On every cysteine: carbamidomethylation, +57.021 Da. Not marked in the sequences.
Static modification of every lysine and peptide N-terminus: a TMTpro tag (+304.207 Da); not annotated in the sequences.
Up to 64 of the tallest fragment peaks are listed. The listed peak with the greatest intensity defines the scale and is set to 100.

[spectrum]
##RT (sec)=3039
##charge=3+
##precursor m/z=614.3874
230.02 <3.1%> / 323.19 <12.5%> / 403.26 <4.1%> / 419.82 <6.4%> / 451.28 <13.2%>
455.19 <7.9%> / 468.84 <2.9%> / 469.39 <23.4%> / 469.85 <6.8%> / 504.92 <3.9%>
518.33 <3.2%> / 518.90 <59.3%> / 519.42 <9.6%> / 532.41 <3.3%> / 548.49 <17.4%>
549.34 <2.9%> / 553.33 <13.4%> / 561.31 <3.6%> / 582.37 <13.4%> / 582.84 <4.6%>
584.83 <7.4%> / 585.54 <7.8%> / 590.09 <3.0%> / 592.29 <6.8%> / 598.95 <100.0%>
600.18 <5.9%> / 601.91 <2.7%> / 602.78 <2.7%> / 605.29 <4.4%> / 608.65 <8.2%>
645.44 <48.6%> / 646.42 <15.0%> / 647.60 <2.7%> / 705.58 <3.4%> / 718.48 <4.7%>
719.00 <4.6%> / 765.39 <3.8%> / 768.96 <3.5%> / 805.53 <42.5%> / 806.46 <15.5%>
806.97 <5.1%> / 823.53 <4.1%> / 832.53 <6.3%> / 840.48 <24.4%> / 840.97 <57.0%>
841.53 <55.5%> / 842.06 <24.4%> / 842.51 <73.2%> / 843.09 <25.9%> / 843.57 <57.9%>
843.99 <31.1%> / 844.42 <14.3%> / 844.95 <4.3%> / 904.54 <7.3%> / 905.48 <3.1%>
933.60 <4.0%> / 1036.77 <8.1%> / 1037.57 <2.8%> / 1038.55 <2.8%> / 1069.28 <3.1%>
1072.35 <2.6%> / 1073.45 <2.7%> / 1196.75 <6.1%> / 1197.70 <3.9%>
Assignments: 451.28: y1+; 548.49: y2+; 645.44: y3+; 323.19: y3++; 805.53: y4+; 403.26: y4++; 904.54: y5+; 718.48: y7++; 419.82: b2++; 469.39: b3++; 1036.77: b4+; 518.90: b4++; 1196.75: b5+; 598.95: b5++; 608.65: precursor-H2O+++; 549.34: y2+ 13C; 646.42: y3+ 13C; 806.46: y4+ 13C; 905.48: y5+ 13C; 1037.57: b4+ 13C; 1197.70: b5+ 13C
ID: TKVVCPPK
Estimated confidence: secure
Next best: none
Calculated mass: 1840.1426 Da
Backbone bonds with an ion: 7 of 7
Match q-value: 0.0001
Measured neutral mass: 1840.140 Da

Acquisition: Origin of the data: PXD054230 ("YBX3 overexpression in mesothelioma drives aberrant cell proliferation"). The material is from Homo sapiens. Conditions of this sample: material: cultured cells; mixed conditions: mesothelioma patient-derived cell lines 7T, 8T, 13T and healthy primary control cells. The protein sample was treated with trypsin for digestion. Data were collected with CID fragmentation on Orbitrap Fusion Lumos. Fragment masses are of low resolution, good to about 0.5 m/z.